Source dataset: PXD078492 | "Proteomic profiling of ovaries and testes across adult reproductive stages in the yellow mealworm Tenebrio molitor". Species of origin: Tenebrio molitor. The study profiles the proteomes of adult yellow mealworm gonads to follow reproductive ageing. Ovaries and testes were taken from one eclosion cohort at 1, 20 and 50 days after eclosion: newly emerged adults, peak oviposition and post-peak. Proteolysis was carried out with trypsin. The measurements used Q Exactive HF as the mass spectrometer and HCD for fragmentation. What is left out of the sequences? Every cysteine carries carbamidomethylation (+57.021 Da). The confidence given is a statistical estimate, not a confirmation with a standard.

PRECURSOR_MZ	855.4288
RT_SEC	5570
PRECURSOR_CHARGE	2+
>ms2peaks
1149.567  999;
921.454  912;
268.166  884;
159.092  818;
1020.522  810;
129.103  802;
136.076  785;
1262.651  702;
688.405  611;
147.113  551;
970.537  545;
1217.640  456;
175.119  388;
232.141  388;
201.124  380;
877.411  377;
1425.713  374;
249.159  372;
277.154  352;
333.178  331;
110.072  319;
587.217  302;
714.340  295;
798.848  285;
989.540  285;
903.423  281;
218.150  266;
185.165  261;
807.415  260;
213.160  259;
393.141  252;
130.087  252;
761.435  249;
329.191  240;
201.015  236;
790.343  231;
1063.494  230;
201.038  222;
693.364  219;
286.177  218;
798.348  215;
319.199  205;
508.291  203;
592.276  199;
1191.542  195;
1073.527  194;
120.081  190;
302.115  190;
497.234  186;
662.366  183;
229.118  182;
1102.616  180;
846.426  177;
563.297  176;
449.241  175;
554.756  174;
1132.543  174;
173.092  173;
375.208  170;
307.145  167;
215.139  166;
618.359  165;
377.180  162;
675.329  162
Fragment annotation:
m/z 147.113: y(1)+
m/z 218.150: y(2)+
m/z 319.199: y(3)+
m/z 714.340: b(6)+
m/z 877.411: b(7)+
m/z 1063.494: b(8)+
m/z 1191.542: b(9)+
m/z 129.103: y(1)-H2O+
m/z 130.087: y(1)-NH3+
m/z 201.124: y(2)-NH3+
m/z 329.191: a(3)+
m/z 846.426: precursor-H2O++
m/z 136.076: imm Y
m/z 159.092: imm W
Candidate peptides:
#1 RAEIEDYWQSLTAK	almost certain
Chemical formula: C76H116N20O25 | Theoretical neutral mass: 1708.8420 Da | Mass error: +0.6 ppm | Backbone bonds with an ion: 7 of 13 | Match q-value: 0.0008 | Protein: Spectrin alpha chain (GEV33_009626, A0A8J6HEM6) | Observed mass: 1708.843 Da
Likely interfering peptide: ATIYLEVNNGQYLGR [z=2] - b(2)+ 173.092, y(1)+ 175.119, y(2)+ 232.141, b(3)+ 286.177, b(4)+ 449.241, y(4)+ 508.291, y(6)+ 693.364, y(7)+ 807.415, y(8)+ 921.454, y(9)+ 1020.522, y(10)+ 1149.567, y(11)+ 1262.651, y(12)+ 1425.713